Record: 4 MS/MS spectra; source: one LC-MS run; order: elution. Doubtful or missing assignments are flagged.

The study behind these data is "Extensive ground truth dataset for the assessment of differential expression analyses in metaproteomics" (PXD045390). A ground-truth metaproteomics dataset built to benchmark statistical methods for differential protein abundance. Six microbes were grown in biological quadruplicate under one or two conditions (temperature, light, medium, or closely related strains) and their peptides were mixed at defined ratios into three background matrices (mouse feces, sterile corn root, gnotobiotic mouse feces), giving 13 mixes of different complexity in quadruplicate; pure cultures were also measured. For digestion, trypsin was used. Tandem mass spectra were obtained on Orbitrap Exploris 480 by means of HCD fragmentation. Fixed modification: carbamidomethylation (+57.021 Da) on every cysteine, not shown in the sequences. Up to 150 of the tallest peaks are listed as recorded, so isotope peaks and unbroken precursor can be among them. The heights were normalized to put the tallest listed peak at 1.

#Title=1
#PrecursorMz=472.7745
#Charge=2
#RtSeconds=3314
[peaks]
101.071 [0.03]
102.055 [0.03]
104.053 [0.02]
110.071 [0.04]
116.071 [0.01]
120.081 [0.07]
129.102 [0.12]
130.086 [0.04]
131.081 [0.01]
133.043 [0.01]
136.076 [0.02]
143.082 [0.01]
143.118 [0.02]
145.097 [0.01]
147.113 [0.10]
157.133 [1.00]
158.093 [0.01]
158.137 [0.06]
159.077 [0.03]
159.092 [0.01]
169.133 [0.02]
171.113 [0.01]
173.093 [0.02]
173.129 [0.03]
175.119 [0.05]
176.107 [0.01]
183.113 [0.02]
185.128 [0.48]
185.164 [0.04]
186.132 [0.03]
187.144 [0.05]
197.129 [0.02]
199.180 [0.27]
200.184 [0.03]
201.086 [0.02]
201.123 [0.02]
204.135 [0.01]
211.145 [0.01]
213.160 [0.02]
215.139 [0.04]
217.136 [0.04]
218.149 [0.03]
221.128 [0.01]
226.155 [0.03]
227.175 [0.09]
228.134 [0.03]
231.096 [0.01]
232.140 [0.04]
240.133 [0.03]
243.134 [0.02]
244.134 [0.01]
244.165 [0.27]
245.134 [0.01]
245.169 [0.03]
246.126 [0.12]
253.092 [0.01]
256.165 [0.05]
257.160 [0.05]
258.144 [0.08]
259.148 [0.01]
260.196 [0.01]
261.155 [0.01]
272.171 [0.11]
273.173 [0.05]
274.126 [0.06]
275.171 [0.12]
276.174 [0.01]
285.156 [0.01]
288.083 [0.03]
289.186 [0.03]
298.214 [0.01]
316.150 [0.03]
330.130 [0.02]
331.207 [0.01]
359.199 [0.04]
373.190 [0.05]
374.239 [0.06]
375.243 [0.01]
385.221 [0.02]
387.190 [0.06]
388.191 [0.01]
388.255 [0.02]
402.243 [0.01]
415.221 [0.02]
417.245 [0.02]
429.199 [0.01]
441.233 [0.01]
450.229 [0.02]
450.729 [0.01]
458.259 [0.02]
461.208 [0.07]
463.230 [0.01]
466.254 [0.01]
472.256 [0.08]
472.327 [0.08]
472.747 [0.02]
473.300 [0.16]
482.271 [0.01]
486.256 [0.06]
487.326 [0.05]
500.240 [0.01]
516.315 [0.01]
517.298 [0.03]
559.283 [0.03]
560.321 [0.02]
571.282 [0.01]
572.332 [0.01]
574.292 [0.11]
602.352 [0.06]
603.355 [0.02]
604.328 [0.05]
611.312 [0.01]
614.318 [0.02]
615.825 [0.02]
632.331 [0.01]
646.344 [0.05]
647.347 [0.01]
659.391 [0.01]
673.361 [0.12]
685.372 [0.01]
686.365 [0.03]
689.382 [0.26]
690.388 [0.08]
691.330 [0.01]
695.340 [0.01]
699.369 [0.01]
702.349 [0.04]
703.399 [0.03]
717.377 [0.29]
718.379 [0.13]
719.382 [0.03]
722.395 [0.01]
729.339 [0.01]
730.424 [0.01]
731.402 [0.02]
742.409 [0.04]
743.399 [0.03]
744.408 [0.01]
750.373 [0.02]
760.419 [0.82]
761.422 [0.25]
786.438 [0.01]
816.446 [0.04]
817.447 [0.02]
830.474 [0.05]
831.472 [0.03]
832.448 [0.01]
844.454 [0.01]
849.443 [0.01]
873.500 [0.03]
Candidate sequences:
1. ALASDLVQK (secure)
Modifications: none
Elemental formula: C41H73N11O14
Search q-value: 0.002
Fragment ions: [(101.07, "imm Q"), (129.10, "y1-18"), (130.09, "y1-17"), (131.08, "int(AS-28)"), (147.11, "y1"), (157.13, "a2"), (158.14, "a2+i"), (159.08, "int(AS)"), (185.13, "b2"), (185.16, "int(LV-28)"), (186.13, "b2+i"), (213.16, "int(LV)"), (228.13, "int(VQ)"), (244.17, "y4^2"), (256.17, "b3"), (257.16, "y2-18"), (258.14, "y2-17"), (259.15, "y2-17+i"), (275.17, "y2"), (276.17, "y2+i"), (316.15, "int(SDL)"), (374.24, "y3"), (375.24, "y3+i"), (387.19, "int(LASD)"), (388.19, "int(LASD)+i"), (415.22, "int(SDLV)"), (487.33, "y4"), (602.35, "y5"), (603.36, "y5+i"), (689.38, "y6"), (690.39, "y6+i"), (742.41, "y7-18"), (743.40, "y7-17"), (744.41, "y7-17+i"), (760.42, "y7"), (761.42, "y7+i"), (873.50, "y8")]
Probably co-isolated: RIDPETGEVLER, 3+, precursor 471.92. Ions: y1 175.12, b3 385.22, y3 417.25, b4 482.27, y4 516.32, b5 611.31

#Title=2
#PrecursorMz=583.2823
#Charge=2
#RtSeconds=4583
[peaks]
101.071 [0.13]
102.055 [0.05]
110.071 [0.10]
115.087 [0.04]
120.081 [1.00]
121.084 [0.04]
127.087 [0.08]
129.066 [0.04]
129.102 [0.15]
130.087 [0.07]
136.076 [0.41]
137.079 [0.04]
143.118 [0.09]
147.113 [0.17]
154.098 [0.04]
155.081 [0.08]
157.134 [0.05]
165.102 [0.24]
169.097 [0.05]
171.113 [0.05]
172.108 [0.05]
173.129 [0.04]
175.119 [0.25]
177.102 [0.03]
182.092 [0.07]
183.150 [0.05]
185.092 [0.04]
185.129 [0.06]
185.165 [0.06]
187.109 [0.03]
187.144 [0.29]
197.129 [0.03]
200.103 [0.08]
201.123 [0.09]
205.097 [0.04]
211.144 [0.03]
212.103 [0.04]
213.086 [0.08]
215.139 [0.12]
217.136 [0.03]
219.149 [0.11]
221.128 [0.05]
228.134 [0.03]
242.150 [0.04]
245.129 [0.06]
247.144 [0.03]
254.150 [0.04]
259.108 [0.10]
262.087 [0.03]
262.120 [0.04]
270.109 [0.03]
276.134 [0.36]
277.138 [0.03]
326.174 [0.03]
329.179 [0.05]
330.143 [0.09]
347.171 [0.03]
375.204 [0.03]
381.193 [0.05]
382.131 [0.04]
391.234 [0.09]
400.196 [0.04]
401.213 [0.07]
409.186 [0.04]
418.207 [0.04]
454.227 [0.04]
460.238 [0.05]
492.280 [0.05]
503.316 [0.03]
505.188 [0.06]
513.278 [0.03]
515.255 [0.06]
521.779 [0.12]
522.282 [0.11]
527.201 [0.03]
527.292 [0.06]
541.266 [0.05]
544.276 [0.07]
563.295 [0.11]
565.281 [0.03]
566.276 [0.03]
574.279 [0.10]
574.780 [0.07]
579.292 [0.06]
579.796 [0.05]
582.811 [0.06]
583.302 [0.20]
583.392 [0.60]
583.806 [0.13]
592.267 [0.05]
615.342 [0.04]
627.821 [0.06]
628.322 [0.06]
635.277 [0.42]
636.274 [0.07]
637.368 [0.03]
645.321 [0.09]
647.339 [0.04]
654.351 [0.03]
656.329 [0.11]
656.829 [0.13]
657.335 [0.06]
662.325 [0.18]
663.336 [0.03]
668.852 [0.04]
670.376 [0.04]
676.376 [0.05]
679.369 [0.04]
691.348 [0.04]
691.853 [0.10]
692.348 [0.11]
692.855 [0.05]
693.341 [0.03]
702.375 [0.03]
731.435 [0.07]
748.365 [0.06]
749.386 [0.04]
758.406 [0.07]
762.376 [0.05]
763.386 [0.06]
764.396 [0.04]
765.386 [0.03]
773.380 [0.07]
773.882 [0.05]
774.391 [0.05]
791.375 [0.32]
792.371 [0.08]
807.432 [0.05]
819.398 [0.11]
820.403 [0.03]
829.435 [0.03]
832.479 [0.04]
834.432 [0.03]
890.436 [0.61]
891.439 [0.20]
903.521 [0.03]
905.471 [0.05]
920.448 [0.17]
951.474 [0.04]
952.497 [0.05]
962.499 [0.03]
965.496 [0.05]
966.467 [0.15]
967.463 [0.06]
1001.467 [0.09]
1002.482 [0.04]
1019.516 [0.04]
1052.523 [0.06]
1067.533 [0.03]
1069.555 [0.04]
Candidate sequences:
1. FQVEFNPER (probable)
Modifications: none
Elemental formula: C53H76N14O16
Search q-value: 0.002
Fragment ions: [(101.07, "imm Q"), (102.06, "imm E"), (120.08, "imm F"), (121.08, "imm F+i"), (175.12, "y1"), (259.11, "b2-17"), (276.13, "b2"), (277.14, "b2+i"), (375.20, "b3"), (401.21, "y3"), (515.26, "y4"), (574.28, "prec-18^2"), (574.78, "prec-18^2+i"), (662.33, "y5"), (791.38, "y6"), (792.37, "y6+i"), (890.44, "y7"), (891.44, "y7+i"), (1001.47, "y8-17")]

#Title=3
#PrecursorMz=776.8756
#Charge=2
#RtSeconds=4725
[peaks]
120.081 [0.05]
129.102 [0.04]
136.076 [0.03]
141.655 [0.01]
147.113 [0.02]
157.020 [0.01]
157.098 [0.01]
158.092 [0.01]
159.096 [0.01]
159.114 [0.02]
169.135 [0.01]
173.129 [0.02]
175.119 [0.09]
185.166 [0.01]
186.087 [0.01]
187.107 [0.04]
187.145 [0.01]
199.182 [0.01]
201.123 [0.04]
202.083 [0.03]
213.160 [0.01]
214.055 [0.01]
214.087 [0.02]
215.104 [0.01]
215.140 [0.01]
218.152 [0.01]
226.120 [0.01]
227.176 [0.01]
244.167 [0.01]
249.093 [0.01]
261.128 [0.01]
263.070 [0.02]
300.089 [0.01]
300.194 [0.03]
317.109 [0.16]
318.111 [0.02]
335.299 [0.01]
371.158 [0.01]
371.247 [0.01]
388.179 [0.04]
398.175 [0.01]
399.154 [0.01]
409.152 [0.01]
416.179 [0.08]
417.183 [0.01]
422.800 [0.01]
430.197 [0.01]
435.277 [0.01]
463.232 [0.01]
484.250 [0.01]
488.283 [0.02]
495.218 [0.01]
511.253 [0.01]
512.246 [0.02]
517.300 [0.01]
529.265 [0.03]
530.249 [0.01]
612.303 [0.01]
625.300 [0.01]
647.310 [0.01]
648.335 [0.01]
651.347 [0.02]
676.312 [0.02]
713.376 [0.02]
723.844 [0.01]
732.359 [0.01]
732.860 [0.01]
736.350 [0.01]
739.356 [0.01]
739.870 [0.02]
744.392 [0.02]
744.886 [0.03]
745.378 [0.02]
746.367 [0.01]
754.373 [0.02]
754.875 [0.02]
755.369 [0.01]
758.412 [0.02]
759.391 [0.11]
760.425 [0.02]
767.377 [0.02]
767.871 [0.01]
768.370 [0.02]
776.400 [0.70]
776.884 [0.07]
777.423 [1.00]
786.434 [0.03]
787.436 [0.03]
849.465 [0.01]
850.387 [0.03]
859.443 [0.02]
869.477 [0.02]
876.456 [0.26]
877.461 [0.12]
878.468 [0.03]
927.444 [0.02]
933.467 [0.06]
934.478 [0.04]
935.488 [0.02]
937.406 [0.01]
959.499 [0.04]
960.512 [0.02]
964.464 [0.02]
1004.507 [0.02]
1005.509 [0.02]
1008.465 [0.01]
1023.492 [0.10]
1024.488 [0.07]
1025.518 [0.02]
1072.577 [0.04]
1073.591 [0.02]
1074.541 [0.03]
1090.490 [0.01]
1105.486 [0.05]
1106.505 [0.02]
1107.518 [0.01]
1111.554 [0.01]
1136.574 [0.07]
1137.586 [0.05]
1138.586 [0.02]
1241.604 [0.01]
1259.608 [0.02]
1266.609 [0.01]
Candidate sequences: unidentified

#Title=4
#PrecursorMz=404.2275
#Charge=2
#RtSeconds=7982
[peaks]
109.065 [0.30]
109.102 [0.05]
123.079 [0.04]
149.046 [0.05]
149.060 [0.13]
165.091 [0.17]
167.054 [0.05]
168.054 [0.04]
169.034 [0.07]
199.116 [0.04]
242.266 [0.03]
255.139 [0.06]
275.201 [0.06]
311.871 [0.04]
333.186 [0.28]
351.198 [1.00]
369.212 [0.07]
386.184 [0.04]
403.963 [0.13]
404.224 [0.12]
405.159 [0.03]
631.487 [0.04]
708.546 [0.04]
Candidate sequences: no confident match